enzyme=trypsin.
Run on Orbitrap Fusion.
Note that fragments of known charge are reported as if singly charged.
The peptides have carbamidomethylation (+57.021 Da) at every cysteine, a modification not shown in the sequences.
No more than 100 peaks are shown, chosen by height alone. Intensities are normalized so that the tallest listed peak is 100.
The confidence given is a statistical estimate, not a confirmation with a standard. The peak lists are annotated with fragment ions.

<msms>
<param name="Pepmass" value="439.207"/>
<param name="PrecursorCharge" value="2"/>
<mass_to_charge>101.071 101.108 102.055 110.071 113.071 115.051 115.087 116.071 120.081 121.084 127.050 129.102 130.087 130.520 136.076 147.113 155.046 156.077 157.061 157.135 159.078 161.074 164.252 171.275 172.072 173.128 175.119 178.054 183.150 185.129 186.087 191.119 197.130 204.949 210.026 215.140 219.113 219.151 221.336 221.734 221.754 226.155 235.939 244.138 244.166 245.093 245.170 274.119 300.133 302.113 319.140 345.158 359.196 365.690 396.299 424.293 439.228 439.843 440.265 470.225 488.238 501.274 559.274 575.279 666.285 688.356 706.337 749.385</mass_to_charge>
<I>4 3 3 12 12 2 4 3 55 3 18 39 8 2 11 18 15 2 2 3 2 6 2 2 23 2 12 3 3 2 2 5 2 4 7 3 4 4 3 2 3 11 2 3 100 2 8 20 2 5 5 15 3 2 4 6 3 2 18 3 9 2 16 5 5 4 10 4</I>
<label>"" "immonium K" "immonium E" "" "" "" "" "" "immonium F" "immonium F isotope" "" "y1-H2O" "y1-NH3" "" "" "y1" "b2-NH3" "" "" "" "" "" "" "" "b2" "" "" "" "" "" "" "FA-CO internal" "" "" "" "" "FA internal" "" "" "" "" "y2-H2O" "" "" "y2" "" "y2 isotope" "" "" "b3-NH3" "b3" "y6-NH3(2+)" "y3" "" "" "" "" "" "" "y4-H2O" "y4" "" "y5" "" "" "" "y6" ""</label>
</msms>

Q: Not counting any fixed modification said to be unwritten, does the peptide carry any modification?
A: None.

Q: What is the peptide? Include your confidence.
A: GNFAEDPK (0.99)

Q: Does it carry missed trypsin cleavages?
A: No.

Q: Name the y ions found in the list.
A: y1, y2, y3, y4, y5 and y6.

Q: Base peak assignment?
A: The identity of the m/z 244.166 peak is y2: the last 2 residues (PK), charge 1+.

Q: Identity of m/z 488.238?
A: Assignment for m/z 488.238: y4, i.e. the last 4 residues (EDPK), charge 1+.